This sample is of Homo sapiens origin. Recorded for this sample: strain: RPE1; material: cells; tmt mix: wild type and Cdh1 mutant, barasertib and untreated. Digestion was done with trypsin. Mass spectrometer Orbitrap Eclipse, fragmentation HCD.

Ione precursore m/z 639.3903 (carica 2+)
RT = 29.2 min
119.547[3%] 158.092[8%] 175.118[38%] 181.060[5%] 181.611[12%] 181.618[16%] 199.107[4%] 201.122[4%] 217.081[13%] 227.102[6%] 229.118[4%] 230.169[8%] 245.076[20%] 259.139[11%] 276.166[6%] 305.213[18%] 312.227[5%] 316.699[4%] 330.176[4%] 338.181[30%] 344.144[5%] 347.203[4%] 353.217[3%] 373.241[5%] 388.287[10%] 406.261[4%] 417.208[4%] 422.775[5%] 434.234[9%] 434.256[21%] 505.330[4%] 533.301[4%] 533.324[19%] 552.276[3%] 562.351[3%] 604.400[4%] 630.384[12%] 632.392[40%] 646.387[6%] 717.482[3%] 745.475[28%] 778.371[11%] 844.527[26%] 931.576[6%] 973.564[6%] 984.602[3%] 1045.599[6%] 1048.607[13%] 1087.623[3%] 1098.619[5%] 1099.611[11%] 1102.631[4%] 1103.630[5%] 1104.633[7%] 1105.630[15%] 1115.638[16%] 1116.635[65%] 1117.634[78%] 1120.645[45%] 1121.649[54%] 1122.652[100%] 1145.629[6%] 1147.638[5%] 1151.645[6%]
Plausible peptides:
1. (tmtpro)-EVVIVSATR 99%
Formula: C50[13C]7H101N13[15N]2O17; Precursor mass error: -1.2 ppm; Measured neutral mass: 1276.766 Da
Fragment annotation: 158.092 -> y1-NH3; 175.118 -> y1; 259.139 -> y2-NH3; 276.166 -> y2; 305.213 -> tag ion; 312.227 -> int. VVI; 330.176 -> y3-NH3; 347.203 -> y3; 406.261 -> a1; 417.208 -> y4-NH3; 434.234 -> y4; 434.256 -> b1; 505.330 -> a2; 533.301 -> y5; 533.324 -> b2; 604.400 -> a3; 630.384 -> parent-H2O++; 632.392 -> b3; 646.387 -> y6; 717.482 -> a4; 745.475 -> b4; 844.527 -> y8; 931.576 -> b6; 984.602 -> b7-H2O